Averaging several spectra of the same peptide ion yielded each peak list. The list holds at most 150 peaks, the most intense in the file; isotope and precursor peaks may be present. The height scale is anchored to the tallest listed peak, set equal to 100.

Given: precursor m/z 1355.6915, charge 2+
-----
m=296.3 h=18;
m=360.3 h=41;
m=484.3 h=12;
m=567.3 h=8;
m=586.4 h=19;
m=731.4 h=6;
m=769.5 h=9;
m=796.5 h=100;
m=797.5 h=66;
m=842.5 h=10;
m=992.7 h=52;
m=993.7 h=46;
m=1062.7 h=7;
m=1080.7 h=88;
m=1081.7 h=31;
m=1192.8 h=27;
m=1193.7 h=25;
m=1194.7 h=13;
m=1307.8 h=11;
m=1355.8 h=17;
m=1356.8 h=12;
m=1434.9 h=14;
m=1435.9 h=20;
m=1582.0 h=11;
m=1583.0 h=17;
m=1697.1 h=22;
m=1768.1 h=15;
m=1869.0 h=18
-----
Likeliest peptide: M[Oxidation]VLPGDNVTANFELISPVPLEPGQ[Deamidated]R
Assignment confidence: fairly confident, 90%
Other contenders: -
PTMs: oxidation on M1 and deamidation on Q24
Chemical formula: C120H192N30O39S
Share of listed intensity explained: 57%
Backbone bonds with an ion: 10 of 24
Stretches of unproven order: M1-L3, P4-V8, E13-L14, P17-V18, P19-R25
Assignments: y7 797.5 | y9 993.7 | y10 1080.7 | y11 1193.7 | y13 1435.9 | y14 1583.0 | y15 1697.1 | y16 1768.1 | y17 1869.0 | b3 360.3 | b8 842.5 | y10-H2O 1062.7 | y10 iso1 1081.7 | y11 iso1 1194.7

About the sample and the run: The sample was sourced from Zea mays. The technique used to fragment the peptides was HCD. Fragments were measured at unit resolution, so match them within 0.5 m/z.